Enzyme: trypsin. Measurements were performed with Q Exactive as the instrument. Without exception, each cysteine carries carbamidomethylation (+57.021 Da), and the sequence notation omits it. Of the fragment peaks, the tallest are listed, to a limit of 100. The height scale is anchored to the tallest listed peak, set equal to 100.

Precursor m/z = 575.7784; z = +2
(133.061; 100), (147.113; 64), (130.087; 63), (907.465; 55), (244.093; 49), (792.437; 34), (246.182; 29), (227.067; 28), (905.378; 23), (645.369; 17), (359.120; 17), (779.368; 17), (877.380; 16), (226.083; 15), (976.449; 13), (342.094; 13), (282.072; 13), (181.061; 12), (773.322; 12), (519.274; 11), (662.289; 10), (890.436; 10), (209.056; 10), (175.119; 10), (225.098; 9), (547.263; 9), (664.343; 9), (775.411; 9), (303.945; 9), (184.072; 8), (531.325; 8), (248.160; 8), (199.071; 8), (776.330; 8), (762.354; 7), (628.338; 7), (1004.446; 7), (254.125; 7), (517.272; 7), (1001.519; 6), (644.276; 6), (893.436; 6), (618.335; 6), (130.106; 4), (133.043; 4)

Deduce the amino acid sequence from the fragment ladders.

Precursor m/z 575.7784 at 2+ works out to 1149.542 Da neutral mass.

y series, reading in from the C-terminus, initial value water plus a proton (19.018):
y1 147.113: +128.095 = K
y2 246.182: +99.069 = V
y4 531.325: +285.143 = maybe E + R, or V + W; order not shown
y5 645.369: +114.044 = N
y6 792.437: +147.068 = F
y7 907.465: +115.028 = D
From the last y ion to the whole peptide (MH+): 243.08 = maybe D + Q, or E + N, or G + W; order not shown

In the b series, reading runs from the N-terminus and begins at a proton (1.007):
b2 244.093: +243.086 = maybe D + Q, or E + N, or G + W; order not shown
b3 359.120: +115.027 = D
b(n) 776.330: +417.210 = a gap, left open
b(n) 905.378: +129.048 = E
b(n) 1004.446: +99.068 = V
The last b ion falls 128.09 short of MH+ minus water, which corresponds to K

Across the two ladders, b 776.330 to the complement of y 531.325: 156.10 = R

Reading, N- to C-terminus: <gap 243.086>DFNREVK (unresolved stretches are given as masses).

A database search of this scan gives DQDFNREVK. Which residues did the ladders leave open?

The gap of 243.086 is DQ, calculated 243.086.
Its calculated mass is 1149.541 Da, and the precursor gives 1149.542.

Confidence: almost certain
Assigned peaks: 147.113 y1 | 246.182 y2 | 531.325 y4 | 645.369 y5 | 792.437 y6 | 907.465 y7 | 244.093 b2 | 359.120 b3 | 776.330 b6 | 905.378 b7 | 1004.446 b8 | 130.087 y1-NH3 | 628.338 y5-NH3 | 775.411 y6-NH3 | 890.436 y7-NH3 | 226.083 b2-H2O | 227.067 b2-NH3 | 342.094 b3-NH3 | 877.380 a7 | 976.449 a8 | 547.263 int FNRE